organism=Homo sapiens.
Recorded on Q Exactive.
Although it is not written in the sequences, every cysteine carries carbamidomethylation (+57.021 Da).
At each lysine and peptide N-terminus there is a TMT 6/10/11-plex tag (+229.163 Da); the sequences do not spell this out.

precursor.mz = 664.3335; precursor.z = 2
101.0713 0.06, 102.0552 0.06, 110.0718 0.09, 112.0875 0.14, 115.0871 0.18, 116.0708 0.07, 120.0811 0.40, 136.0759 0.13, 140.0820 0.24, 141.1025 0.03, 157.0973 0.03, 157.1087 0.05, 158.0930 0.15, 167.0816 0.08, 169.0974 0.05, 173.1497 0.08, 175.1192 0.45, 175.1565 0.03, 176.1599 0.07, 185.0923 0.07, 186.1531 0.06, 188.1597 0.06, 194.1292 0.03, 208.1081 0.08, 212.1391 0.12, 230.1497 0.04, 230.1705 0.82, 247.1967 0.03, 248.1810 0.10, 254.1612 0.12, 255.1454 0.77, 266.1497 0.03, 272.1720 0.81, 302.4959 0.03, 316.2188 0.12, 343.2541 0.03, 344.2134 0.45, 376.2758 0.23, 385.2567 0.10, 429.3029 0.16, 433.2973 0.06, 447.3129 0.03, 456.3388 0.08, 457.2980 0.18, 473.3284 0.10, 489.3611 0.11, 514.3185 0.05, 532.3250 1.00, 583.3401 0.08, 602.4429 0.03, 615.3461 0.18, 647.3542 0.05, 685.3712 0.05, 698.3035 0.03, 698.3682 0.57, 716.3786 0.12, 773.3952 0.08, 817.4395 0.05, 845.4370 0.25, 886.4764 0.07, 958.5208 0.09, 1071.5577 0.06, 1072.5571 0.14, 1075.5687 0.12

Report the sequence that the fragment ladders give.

The precursor m/z of 664.3335 at charge 2+ translates to a neutral mass of 1326.652 Da.

For the y series, read from the C-terminus and start from water plus a proton (19.018):
y1 175.1192: +156.1014 = R
y2 272.1720: +97.0528 = P
y3 385.2567: +113.0847 = L/I
y4 532.3250: +147.0683 = F
y5 647.3542: +115.0292 = D
MH+ exceeds the last y ion by 680.31, corresponding to a gap (residues unknown)

b fragments, read from the N-terminus, starting with one proton (1.007):
b1 344.2134: +343.2061 = N with the terminal +229.16
b2 457.2980: +113.0846 = L/I
b3 514.3185: +57.0205 = G

The complement of y 647.3542 lies 166.99 from b 514.3185: S(+79.97)

The matched peptide is NIGS[Phospho]DFIPR, calculated mass 1326.654 Da. Telling L from I takes more than these masses.

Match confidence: 99%
Fragment annotation:
y4: 532.3250
whole tag: 230.1705
y2: 272.1720
y2-17: 255.1454
b5-98: 698.3682
y1: 175.1192
b1: 344.2134
imm F: 120.0811
b6-98: 845.4370
precursor-98^2: 615.3461
b2: 457.2980
a2: 429.3029
y1-17: 158.0930
imm R-17: 112.0875
y2-18: 254.1612
y6-98: 716.3786
a1: 316.2188
y3: 385.2567
b7-98: 958.5208
y7-98: 773.3952
b4-98: 583.3401
y8-98: 886.4764
b3: 514.3185
y1-18: 157.1087
y5: 647.3542